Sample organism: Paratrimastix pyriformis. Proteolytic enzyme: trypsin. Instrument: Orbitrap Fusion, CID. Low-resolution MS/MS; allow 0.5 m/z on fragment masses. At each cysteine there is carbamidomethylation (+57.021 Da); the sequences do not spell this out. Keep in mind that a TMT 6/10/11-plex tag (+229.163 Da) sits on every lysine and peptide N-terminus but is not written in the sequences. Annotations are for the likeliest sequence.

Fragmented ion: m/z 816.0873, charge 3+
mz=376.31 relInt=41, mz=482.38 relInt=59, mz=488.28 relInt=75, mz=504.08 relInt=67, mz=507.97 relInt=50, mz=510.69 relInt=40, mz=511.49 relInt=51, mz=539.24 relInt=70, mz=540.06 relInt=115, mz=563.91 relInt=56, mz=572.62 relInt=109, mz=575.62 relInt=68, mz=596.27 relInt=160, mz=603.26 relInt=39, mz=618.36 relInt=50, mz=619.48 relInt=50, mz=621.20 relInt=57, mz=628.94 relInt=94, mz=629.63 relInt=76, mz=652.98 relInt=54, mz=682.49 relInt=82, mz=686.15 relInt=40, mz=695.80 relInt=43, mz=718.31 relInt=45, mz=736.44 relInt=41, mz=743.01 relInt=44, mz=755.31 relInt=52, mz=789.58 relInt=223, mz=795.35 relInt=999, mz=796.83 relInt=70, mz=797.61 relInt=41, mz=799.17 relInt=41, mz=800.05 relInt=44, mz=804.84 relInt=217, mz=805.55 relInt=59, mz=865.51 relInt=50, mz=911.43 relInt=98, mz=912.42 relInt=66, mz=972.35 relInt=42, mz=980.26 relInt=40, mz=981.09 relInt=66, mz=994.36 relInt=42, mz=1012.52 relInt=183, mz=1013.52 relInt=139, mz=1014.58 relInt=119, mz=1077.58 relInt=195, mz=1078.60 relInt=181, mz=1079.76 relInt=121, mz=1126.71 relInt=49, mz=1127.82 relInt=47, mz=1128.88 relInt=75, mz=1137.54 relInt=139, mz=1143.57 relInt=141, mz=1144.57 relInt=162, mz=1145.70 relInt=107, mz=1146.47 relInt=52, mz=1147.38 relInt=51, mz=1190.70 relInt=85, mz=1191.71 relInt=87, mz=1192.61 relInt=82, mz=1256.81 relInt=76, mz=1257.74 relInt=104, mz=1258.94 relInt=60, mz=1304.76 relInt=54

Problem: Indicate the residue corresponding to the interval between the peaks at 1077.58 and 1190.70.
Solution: The separation is 113.12, consistent with leucine or isoleucine (L/I) at residue mass 113.08.

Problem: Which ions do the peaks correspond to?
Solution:
b8: 1077.58
y9: 1012.52
y10: 1143.57
y9+i: 1013.52
y10(2+): 572.62
y8 or b15(2+): 911.43
y11(2+): 628.94
b9: 1190.70
y6: 682.49
y11: 1256.81
y4: 488.28
b16(2+): 980.26

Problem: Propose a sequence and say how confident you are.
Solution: M(ox)LIDNMGGILMTNDGHSILR
How sure: 0.85
Other possibilities: MLIDNM(ox)GGILMTNDGHSILR (prob. 0.10)
These differ only in where the modification sits.

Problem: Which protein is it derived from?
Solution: T-complex protein 1 subunit gamma (PAPYR_254, A0ABQ8UV95), residues 51 to 70.

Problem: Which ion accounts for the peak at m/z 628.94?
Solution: m/z 628.94 is identified as y11(2+), representing the last 11 residues (LMTNDGHSILR), charge 2+.

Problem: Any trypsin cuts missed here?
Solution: The peptide contains none.